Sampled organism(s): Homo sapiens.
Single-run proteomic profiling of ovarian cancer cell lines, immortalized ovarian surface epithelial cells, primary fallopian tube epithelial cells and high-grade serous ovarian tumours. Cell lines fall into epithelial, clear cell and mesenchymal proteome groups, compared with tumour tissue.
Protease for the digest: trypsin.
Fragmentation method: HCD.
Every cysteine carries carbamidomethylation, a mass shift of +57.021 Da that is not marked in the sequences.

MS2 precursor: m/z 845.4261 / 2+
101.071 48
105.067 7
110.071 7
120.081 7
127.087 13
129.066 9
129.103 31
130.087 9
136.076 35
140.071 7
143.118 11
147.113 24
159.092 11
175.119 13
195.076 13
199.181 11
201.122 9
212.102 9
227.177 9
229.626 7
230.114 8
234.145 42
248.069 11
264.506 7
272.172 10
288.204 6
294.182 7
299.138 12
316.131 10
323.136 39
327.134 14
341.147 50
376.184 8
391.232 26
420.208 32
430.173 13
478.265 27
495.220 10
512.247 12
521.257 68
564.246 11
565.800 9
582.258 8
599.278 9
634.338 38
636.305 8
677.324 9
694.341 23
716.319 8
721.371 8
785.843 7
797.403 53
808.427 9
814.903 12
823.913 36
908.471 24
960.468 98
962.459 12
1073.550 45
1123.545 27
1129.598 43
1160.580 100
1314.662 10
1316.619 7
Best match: ETQK[+43.0058]SIYYITGESK, probability 0.85; or [+43.0058]-ETQKSIYYITGESK, probability 0.15
These differ only in where the modification sits.
PTMs: carbamylation on K4
Chemical formula: C74H116N18O27
Monoisotopic mass: 1688.8257 Da
Precursor mass error: +7.0 ppm
Matched intensity: 58%
Protein: Heat shock protein HSP 90-beta (HSP90AB1, P08238)
Position in protein: 478-491
Species: Homo sapiens
Residues the ladder does not order: E1-K4, G11-E12
Peaks accounted for (first sequence): 147.11 is y1 | 234.15 is y2 | 420.21 is y4 | 521.26 is y5 | 634.34 is y6 | 797.40 is y7 | 960.47 is y8 | 1073.55 is y9 | 1160.58 is y10 | 129.10 is y1-H2O | 130.09 is y1-NH3 | 1314.66 is y11-NH3 | 721.37 is y12-H2O++ | 341.15 is b3-H2O | 512.25 is b4-H2O | 599.28 is b5-H2O | 201.12 is int(SI) | 212.10 is int(TQ-H2O) | 230.11 is int(TQ) | 299.14 is int(YY-CO) | 327.13 is int(YY) | 101.07 is Imm-Q | 136.08 is Imm-Y